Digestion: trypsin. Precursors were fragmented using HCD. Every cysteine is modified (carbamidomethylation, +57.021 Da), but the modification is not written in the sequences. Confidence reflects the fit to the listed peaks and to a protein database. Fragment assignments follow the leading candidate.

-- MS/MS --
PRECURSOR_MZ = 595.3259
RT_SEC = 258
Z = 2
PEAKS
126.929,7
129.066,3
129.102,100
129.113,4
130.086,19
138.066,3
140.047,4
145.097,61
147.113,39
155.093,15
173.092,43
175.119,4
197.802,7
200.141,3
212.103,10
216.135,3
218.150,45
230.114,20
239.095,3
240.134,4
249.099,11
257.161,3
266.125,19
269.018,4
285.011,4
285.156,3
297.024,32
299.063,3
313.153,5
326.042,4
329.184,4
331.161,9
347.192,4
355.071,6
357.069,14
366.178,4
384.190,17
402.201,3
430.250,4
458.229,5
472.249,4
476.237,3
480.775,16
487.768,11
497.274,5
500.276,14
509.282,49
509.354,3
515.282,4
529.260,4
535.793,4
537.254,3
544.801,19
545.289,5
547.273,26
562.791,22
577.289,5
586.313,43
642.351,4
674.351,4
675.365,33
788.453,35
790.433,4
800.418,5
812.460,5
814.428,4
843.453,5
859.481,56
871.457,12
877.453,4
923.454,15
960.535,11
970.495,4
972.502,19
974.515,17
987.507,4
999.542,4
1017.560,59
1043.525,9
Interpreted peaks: int(AG) 129.07, y1-H2O 129.10, y1-NH3 130.09, a2 145.10, y1 147.11, b2 173.09, y2-H2O 200.14, b3-H2O 212.10, y2 218.15, b3 230.11, b4-H2O 313.15, y3-H2O 329.18, b4 331.16, y3 347.19, b5-H2O 384.19, b5 402.20, y8 2+ 430.25, y4-H2O 458.23, y4 476.24, y9 2+ 480.78, b6-H2O 497.27, y10-H2O 2+ 500.28, y10 2+ 509.28, b6 515.28, y5-H2O 529.26, y11-H2O 2+ 535.79, y11 2+ 544.80, y5 547.27, precursor-H2O 2+ 586.31, y6 675.37, y7 788.45, b9 843.45, y8 859.48, y9 960.54, b10 972.50, y10-H2O 999.54, y10 1017.56, b11 1043.53
Candidates, best first:
#1 TAGTALKAEEAK [confident]
Chemical formula: C50H88N14O19
Monoisotopic mass: 1188.6350 Da
Mass error: +1.9 ppm
Explained intensity: 73%
Measured neutral mass: 1188.637 Da
Stretches of unproven order: none